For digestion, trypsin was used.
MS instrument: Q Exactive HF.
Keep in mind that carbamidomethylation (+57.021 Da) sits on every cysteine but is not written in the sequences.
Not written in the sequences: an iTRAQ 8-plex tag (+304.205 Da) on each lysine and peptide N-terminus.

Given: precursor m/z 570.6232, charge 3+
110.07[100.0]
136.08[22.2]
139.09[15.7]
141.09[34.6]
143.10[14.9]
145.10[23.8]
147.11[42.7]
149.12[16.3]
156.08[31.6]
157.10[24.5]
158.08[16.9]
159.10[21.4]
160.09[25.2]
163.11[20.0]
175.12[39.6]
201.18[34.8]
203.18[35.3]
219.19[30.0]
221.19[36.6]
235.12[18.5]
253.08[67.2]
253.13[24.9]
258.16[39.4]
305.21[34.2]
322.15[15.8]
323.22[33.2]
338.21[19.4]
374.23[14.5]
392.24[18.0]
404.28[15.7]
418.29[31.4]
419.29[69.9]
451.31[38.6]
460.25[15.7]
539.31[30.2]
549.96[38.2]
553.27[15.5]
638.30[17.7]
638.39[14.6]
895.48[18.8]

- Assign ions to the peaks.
  110.07 (imm. H) | 175.12 (y1) | 258.16 (y2-CH4SO) | 322.15 (y2) | 392.24 (b1) | 539.31 (b2) | 638.30 (y5-CH4SO) | 638.39 (b3) | 895.48 (b5)

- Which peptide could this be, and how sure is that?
    SFVQEIHQDM(+15.99)R	near certain

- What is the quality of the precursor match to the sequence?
  The m/z should be 570.6243 in theory, so the error is -1.9 ppm.